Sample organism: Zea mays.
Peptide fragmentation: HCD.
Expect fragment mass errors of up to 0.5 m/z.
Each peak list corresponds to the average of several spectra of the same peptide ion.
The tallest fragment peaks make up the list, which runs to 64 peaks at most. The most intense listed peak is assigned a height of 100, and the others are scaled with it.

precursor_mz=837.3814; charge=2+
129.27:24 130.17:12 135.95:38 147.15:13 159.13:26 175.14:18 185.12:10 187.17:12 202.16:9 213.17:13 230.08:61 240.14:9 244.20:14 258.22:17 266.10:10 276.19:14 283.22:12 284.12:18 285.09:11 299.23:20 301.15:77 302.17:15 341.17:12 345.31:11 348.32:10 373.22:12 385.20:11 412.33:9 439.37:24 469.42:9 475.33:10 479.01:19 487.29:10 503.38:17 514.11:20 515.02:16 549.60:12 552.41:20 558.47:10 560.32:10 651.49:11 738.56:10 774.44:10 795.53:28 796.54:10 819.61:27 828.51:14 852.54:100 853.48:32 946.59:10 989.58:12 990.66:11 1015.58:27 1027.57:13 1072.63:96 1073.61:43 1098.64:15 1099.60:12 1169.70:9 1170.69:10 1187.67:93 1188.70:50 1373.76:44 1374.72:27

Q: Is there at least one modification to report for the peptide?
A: No modification to report.

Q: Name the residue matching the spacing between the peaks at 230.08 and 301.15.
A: Observed 71.07, residue mass 71.04, matched to alanine (A).

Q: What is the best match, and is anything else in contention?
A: NDAWDGYGGSVLYTR
Certainty: 0.99

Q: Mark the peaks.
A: 175.14 (y1) | 276.19 (y2) | 439.37 (y3) | 552.41 (y4) | 651.49 (y5) | 738.56 (y6) | 795.53 (y7) | 852.54 (y8) | 1015.58 (y9) | 1072.63 (y10) | 1187.67 (y11) | 1373.76 (y12) | 230.08 (b2) | 301.15 (b3) | 487.29 (b4) | 258.22 (y2-18) | 213.17 (b2-17) | 283.22 (b3-18) | 284.12 (b3-17) | 202.16 (a2) | 828.51 (parent-18(2+)) | 159.13 (immonium W) | 796.54 (y7 13C) | 853.48 (y8 13C) | 1073.61 (y10 13C) | 1188.70 (y11 13C) | 1374.72 (y12 13C)

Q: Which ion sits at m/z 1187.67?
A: m/z 1187.67 is y11: the last 11 residues (DGYGGSVLYTR), charge 1+.